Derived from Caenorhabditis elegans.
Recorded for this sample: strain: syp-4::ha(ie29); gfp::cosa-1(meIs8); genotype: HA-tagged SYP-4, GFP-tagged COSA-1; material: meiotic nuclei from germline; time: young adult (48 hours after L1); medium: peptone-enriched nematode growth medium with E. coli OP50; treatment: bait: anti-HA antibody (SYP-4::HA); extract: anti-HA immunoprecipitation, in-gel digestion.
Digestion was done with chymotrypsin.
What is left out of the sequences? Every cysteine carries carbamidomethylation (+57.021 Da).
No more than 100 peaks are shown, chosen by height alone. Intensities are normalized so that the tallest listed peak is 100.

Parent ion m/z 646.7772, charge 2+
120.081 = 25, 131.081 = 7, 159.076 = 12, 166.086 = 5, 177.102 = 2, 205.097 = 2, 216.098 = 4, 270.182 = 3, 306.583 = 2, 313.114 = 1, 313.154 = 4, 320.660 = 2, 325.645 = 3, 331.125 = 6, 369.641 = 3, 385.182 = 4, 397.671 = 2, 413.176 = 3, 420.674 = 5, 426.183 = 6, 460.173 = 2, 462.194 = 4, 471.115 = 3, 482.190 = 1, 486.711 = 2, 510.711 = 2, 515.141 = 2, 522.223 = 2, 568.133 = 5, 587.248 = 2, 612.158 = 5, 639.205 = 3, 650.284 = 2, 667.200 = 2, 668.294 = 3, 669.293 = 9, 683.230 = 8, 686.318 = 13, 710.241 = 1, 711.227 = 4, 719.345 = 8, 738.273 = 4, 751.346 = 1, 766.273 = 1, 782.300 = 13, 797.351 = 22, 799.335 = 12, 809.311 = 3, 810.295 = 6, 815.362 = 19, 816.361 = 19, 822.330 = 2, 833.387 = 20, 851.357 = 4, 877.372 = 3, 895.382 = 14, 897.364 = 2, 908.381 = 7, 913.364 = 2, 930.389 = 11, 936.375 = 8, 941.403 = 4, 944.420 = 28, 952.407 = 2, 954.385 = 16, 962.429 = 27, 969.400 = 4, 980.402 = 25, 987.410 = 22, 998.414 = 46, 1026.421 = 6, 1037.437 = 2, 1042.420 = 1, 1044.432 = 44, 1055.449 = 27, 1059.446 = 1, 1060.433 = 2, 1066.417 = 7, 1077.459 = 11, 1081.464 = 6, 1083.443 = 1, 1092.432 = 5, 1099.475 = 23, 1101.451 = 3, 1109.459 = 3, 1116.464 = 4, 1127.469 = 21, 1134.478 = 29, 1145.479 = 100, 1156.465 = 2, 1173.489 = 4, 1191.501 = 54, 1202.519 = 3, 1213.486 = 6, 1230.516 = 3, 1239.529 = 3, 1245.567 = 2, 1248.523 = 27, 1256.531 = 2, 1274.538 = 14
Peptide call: no confident match
Neutral mass: 1291.540 Da